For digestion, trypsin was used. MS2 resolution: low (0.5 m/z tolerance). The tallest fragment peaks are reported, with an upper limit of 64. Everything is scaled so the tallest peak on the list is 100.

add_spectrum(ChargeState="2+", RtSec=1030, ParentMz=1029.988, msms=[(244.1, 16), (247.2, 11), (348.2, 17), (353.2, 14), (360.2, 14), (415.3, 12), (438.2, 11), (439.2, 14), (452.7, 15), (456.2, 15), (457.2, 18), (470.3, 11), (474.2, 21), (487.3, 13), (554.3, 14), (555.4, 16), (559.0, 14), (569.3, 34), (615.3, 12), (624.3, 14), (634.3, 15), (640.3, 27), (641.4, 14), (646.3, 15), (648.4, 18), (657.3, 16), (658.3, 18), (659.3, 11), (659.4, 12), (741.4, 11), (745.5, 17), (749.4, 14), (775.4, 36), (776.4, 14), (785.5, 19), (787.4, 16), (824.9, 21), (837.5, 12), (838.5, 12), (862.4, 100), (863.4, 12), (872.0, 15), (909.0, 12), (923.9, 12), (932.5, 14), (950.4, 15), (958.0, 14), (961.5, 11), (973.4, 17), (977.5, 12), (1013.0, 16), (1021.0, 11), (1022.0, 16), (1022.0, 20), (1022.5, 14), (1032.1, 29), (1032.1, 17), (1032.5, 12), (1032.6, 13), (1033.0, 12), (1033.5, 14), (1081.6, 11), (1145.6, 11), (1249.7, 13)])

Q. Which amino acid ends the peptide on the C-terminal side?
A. The residue is alanine (A).

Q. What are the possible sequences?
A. ENETLAQQLAVSEANYHAA
Reliability: firm

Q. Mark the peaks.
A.
- 244.1: b2
- 456.2: b4-H2O
- 457.2: b4-NH3
- 474.2: b4
- 569.3: b5-H2O
- 640.3: b6-H2O
- 646.3: y6
- 658.3: b6
- 775.4: y7
- 776.4: y7 13C
- 862.4: y8
- 863.4: y8 13C
- 961.5: y9
- 1021.0: prec-H2O++
- 1032.6: y10
- 1081.6: b10-NH3
- 1145.6: y11

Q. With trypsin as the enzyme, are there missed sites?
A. No missed sites.

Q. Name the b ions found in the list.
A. b2, b4 and b6.